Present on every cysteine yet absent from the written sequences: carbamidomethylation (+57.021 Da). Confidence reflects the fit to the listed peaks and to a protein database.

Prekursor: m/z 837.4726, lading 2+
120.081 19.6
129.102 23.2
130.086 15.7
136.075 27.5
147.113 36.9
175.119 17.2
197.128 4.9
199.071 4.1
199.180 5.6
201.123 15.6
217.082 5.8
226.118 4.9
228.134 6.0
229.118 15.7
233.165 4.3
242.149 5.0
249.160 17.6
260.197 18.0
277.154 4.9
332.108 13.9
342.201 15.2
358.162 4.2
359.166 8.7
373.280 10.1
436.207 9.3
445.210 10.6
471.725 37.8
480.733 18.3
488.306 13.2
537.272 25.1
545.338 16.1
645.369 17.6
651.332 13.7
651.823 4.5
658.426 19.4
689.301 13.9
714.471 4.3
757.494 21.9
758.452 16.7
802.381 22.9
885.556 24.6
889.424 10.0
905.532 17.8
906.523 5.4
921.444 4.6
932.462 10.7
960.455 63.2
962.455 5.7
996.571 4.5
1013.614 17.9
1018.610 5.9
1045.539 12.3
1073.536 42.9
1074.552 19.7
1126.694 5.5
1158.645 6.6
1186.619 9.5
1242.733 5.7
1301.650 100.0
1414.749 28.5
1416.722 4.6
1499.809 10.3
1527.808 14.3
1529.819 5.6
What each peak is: 129.102: y1-H2O, 130.086: y1-NH3, 147.113: y1, 201.123: int LS, 229.118: int ID, 260.197: y2, 342.201: int IID, 359.166: b3, 373.280: y3, 436.207: b8-H2O²⁺, 445.210: b8²⁺, 471.725: b9-H2O²⁺, 480.733: b9²⁺, 488.306: y4, 537.272: b10²⁺, 651.332: b12²⁺, 689.301: b6, 714.471: y6, 802.381: b7, 889.424: b8, 932.462: a9, 960.455: b9, 1045.539: a10, 1073.536: b10, 1186.619: b11, 1301.650: b12, 1414.749: b13, 1527.808: b14
Assignment: SRDCAVLSAIIDLIK [0.90]
Monoisotopic mass: 1672.9182 Da
Precursor error: +7.4 ppm
Intensity explained: 62%
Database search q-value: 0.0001
From protein: ATP-dependent DNA/RNA helicase DHX36 (DHX36, Q9H2U1)
Location: 974-988
Protein's organism: Homo sapiens
Measured neutral mass: 1672.931 Da

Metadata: The sample was obtained from Homo sapiens. The sample: strain: HEK293T; material: cells; treatment: paclitaxel (mitotic arrest); time: mitosis; medium: DMEM with 10% fetal bovine serum; extract: anti-FLAG immunoprecipitation, in-gel digest. Proteolysis: trypsin. The peptide ions were fragmented by HCD; the mass spectrometer was Q Exactive HF.